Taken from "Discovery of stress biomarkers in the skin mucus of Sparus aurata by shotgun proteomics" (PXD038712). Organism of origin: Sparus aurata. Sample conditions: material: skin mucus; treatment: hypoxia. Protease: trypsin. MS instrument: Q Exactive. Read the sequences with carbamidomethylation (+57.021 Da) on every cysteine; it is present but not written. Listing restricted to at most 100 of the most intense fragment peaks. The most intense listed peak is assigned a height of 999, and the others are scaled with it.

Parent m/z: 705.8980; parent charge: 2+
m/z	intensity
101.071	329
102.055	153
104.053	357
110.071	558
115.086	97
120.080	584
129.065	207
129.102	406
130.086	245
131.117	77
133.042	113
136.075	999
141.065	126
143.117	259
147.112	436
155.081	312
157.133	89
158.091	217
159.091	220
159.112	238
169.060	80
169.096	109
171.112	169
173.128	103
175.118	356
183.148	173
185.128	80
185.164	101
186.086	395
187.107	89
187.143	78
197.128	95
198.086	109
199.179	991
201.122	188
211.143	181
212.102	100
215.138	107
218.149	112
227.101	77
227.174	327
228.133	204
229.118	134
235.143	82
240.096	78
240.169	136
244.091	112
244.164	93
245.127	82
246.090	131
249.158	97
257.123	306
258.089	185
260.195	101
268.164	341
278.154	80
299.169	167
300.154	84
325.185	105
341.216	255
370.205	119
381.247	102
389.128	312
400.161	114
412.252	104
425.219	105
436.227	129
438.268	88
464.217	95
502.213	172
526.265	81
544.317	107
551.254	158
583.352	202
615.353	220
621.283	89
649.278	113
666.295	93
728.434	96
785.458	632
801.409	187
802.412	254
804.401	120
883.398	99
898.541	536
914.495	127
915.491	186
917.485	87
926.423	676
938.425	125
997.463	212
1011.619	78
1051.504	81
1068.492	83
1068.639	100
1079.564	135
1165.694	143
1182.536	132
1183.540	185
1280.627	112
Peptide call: MNPGILGLALQQR (confidence 99%)
Molecular formula: C61H107N19O17S; Calculated mass: 1409.7813 Da; Error: +0.1 ppm; Protein match: Transcriptional coactivator YAP1-like (LOC115594259, A0A671WMR2); Observed mass: 1409.781 Da
Matched peaks:
  101.071 imm Q
  104.053 imm M
  158.091 y1-NH3
  175.118 y1
  246.090 b2
  400.161 b4
  544.317 y4
  583.352 y11²⁺
  615.353 y5
  728.434 y6
  785.458 y7
  898.541 y8
  1011.619 y9
  1068.639 y10
  1165.694 y11